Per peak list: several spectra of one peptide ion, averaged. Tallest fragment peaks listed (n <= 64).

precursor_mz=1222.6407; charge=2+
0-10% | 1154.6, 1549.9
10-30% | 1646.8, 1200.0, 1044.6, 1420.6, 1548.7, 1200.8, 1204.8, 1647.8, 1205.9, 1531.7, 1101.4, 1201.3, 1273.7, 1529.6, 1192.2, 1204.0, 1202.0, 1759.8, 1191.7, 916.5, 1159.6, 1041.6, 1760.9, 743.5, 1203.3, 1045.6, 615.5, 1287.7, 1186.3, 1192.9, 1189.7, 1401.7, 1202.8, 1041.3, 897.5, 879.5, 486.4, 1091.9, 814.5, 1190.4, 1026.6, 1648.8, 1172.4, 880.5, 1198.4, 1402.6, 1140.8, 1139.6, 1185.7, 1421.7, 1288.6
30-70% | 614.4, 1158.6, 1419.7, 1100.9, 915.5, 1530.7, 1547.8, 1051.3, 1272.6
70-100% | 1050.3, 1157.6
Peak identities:
614.4	y5
743.5	y6
814.5	y7
915.5	y8
1044.6	y9
1157.6	y10
1272.6	y11
1419.7	y12
1547.8	y13
1646.8	y14
1759.8	y15
1050.3	y18++
1100.9	y19++
897.5	b8
1287.7	b11
1026.6	y9-H2O
1139.6	y10-H2O
1401.7	y12-H2O
1530.7	y13-NH3
879.5	b8-H2O
1154.6	b10-H2O
615.5	y5 isotope
916.5	y8 isotope
1045.6	y9 isotope
1158.6	y10 isotope
1273.7	y11 isotope
1288.6	b11 isotope
1402.6	y12-H2O isotope
1420.6	y12 isotope
1531.7	y13-NH3 isotope
1548.7	y13 isotope
1647.8	y14 isotope
1760.9	y15 isotope
Interpretation: MLTPLELVQFDIETAEPVRDK
Probability correct: 0.99
Theoretical neutral mass: 2443.2669 Da
Intensity explained: 64%
Residues the ladder does not order: M1-L2, P4-E6, P17-K21

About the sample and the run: Species sampled: Rattus norvegicus. Fragmentation technique: CID. The fragment scans are low resolution (about ±0.5 m/z).